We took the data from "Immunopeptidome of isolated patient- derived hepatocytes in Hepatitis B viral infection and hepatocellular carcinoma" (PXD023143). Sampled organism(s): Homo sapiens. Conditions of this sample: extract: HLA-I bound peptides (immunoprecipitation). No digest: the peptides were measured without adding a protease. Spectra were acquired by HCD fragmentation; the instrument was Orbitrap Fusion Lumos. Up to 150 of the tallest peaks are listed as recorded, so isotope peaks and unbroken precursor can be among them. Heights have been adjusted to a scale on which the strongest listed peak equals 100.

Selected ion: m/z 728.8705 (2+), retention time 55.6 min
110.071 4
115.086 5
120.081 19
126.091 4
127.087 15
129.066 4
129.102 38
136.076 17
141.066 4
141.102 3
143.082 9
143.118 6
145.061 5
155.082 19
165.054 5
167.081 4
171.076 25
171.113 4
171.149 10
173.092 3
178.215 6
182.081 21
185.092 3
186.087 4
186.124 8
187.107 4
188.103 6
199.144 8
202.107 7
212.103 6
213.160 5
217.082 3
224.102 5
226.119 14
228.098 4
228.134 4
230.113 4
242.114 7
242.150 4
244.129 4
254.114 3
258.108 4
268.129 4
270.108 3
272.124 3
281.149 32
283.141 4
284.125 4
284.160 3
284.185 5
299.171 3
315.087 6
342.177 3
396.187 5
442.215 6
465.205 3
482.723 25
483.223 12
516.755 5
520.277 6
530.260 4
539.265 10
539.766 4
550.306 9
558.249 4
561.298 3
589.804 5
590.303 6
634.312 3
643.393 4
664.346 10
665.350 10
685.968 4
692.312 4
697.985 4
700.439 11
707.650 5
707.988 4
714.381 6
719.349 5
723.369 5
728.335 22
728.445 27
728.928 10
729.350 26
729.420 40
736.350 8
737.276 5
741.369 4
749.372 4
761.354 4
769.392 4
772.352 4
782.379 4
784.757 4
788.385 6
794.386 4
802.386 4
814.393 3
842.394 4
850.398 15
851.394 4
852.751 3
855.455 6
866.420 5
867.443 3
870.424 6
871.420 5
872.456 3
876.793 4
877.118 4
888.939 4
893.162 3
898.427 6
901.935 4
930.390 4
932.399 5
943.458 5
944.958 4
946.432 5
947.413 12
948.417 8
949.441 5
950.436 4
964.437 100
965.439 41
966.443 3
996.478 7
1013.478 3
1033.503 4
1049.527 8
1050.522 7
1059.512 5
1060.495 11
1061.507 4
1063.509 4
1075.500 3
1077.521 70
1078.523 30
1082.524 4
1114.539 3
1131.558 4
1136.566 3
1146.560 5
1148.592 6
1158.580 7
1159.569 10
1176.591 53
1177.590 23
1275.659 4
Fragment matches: [(182.081, "y1"), (281.149, "y2"), (520.277, "b4"), (736.350, "b6"), (850.398, "b7"), (964.437, "b8"), (482.723, "b8²⁺"), (1077.521, "b9"), (539.265, "b9²⁺"), (1176.591, "b10"), (1275.659, "b11"), (946.432, "b8-H2O"), (947.413, "b8-NH3"), (1059.512, "b9-H2O"), (1060.495, "b9-NH3"), (530.260, "b9-H2O²⁺"), (1158.580, "b10-H2O"), (1159.569, "b10-NH3"), (1049.527, "a9"), (1148.592, "a10"), (171.149, "internal-VV-CO"), (199.144, "internal-VV"), (213.160, "internal-IV"), (217.082, "internal-TD"), (228.134, "internal-NI"), (342.177, "internal-NNI"), (136.076, "Y immonium"), (483.223, "b8²⁺ 13C"), (539.766, "b9²⁺ 13C"), (851.394, "b7 13C"), (948.417, "b8-NH3 13C"), (965.439, "b8 13C"), (966.443, "b8 13C2"), (1050.522, "a9 13C"), (1061.507, "b9-NH3 13C"), (1078.523, "b9 13C"), (1177.590, "b10 13C")]
Match: KVYETDNNIVVY 99%
Mods: none
Elemental formula: C66H101N15O22
Calculated monoisotopic mass: 1455.7246 Da
Precursor mass error: +1.3 ppm
Source protein: 6-pyruvoyl tetrahydrobiopterin synthase (PTS, Q03393)
Stretches of unproven order: K1-E4, T5-D6